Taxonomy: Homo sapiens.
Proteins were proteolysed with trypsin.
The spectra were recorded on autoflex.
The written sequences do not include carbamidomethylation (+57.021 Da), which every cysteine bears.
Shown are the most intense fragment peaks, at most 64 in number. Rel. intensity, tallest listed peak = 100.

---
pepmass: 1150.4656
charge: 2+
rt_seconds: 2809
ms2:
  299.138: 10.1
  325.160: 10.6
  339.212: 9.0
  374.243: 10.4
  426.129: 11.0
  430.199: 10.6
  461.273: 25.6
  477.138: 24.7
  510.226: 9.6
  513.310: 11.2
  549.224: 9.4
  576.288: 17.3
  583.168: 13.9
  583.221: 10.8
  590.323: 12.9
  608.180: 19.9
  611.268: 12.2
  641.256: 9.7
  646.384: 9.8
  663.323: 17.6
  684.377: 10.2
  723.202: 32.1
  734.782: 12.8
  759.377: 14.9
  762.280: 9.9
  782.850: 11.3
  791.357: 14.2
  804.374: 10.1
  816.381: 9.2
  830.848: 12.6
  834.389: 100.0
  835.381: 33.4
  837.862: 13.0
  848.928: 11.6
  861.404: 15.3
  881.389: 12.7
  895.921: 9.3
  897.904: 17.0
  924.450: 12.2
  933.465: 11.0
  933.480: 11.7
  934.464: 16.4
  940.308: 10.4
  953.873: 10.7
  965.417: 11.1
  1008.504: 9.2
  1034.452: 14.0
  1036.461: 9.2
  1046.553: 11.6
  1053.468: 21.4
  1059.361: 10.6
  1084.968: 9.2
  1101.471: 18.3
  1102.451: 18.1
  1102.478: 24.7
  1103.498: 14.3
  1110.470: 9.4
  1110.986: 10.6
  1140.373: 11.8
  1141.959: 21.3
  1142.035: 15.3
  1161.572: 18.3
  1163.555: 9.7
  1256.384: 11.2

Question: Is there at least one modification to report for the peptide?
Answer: Yes, phosphorylation on S3.

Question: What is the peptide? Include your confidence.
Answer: PPS[+79.9663]DMDSEAEDLVGNSDSLNK [95%]

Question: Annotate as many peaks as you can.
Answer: y3 374.243 | y4 461.273 | b4 477.138 | y5 576.288 | b5 608.180 | y6 663.323 | b6 723.202 | y7-H2O 759.377 | y8-H2O 816.381 | y8 834.389 | y16-H2O^2+ 837.862 | y9 933.465 | y10 1046.553 | precursor-H3PO4^2+ 1101.471 | precursor-NH3^2+ 1141.959 | y11 1161.572

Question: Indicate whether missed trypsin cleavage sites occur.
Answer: Missed cleavages: none.

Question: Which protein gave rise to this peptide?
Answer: Golgin subfamily A member 4 (GOLGA4, Q13439), residues 116 to 136.